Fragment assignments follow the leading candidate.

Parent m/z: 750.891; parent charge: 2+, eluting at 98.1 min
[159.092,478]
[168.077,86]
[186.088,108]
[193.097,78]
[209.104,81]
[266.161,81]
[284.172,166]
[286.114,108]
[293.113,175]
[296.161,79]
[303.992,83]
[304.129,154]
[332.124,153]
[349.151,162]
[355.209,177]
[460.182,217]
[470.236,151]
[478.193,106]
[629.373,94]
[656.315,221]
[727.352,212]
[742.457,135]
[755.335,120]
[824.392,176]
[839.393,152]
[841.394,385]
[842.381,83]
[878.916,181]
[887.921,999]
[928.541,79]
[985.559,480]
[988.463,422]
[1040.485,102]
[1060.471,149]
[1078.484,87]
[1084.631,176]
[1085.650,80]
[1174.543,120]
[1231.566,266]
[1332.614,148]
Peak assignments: 159.092 = imm(W), 286.114 = b3, 629.373 = y6, 742.457 = y7, 928.541 = y8, 985.559 = y9, 1084.631 = y10
Proposed sequence: GNNMVGWIVQGLGR
P(correct): 90%
Could also be: none found
Molecular formula: C65H105N21O18S; Monoisotopic mass: 1499.7667 Da; Protein match: Uncharacterized protein cngb1a isoform X1 (cngb1a, A0A8M3AS70); Position in protein: 279-292

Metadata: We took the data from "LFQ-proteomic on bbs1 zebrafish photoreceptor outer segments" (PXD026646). Source species: Danio rerio. Recorded for this sample: material: photoreceptor outer segments (retina); genotype: bbs1 knockout; time: adult, 5 months; extract: sucrose gradient enriched outer segments. The proteins were cleaved with trypsin. The spectra come from Q Exactive HF, and fragmentation was by HCD.